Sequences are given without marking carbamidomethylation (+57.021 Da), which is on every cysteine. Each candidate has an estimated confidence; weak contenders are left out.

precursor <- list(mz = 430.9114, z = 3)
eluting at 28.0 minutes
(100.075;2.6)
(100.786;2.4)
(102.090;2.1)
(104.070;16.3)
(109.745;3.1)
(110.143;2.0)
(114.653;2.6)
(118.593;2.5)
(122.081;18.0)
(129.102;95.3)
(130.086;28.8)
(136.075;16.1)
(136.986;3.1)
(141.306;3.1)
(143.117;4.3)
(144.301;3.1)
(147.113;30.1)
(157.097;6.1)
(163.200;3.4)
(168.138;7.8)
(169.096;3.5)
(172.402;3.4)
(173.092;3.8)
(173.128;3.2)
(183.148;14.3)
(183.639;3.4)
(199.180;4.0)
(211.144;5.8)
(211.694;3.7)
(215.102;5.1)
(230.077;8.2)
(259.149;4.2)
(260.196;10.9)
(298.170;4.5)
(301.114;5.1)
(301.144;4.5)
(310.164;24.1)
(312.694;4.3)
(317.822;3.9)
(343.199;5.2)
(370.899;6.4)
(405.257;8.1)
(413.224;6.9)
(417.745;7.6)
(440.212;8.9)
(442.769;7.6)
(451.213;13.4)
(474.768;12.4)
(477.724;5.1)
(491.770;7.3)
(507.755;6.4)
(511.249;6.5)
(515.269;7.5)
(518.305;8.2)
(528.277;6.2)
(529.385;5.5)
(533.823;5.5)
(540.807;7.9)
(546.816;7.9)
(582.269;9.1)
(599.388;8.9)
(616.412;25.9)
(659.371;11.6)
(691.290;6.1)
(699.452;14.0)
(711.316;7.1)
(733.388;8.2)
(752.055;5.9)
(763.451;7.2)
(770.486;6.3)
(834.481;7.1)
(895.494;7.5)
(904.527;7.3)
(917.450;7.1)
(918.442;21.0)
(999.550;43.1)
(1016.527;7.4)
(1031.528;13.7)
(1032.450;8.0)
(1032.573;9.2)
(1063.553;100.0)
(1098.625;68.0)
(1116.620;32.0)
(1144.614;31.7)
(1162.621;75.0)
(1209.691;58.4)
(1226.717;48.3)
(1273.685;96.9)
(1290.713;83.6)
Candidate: KVDNAM[Oxidation]SRLLK (prob. 0.99)
Theoretical neutral mass: 1289.7126 Da; Intensity explained: 58%; Cleavages seen: 10 of 10; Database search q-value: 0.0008; Source protein: Retinoblastoma-associated protein (RB1, P06400); Location: 143-153
Annotation:
129.102 → y1-18
130.086 → y1-17
147.113 → y1
211.144 → b2-17
260.196 → y2
301.114 → DNA internal
343.199 → b3
417.745 → y7^2
440.212 → b4-17
442.769 → y8-64^2
451.213 → b8-17^2
474.768 → y8^2
507.755 → b9-17^2
511.249 → b5-17
528.277 → b5
529.385 → y4
599.388 → y5-17
616.412 → y5
699.452 → y6-64
763.451 → y6
770.486 → y7-64
834.481 → y7
918.442 → b8
999.550 → y9-64
1031.528 → b9
1063.553 → y9
1098.625 → y10-64
1116.620 → a10
1144.614 → b10
1162.621 → y10
1290.713 → prec

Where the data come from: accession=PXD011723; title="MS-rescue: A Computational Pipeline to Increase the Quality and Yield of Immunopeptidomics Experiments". Taxonomy: Homo sapiens. Sample details: strain: Jurkat; material: cells; health: T-cell acute lymphoblastic leukemia; treatment: lysis with sodium deoxycholate; dose: 0.25% (w/v); extract: HLA class I immunoprecipitation (W6/32); fraction: pooled odd fractions. Protease: none. For these measurements the instrument was Orbitrap Fusion Lumos.